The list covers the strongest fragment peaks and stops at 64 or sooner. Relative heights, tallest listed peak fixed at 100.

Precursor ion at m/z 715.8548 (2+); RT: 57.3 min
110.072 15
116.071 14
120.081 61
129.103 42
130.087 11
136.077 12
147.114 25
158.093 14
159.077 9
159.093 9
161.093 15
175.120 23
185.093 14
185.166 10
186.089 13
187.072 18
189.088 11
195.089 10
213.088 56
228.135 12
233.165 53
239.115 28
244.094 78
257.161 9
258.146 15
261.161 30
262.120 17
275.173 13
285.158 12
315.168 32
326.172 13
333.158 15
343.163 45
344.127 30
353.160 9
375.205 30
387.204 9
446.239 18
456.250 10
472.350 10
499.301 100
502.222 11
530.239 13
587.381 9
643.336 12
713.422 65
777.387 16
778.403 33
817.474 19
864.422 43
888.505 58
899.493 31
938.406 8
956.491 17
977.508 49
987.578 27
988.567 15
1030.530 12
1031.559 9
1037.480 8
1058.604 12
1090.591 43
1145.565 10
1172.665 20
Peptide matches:
- STPDMWPDLIQK - 90%
Formula: C64H99N15O20S; Mass error: +2.7 ppm; Backbone bonds with an ion: 7 of 11; Measured neutral mass: 1429.695 Da
Marked peaks: {"147.114": "y(1)", "275.173": "y(2)", "713.422": "y(6)", "899.493": "y(7)", "1030.530": "y(8)", "1145.565": "y(9)", "189.088": "b(2)", "129.103": "y(1)-H2O", "130.087": "y(1)-NH3", "257.161": "y(2)-H2O", "161.093": "a(2)", "258.146": "a(3)", "159.093": "imm W"}

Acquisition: Digestion protease: trypsin. The fragments were produced by HCD.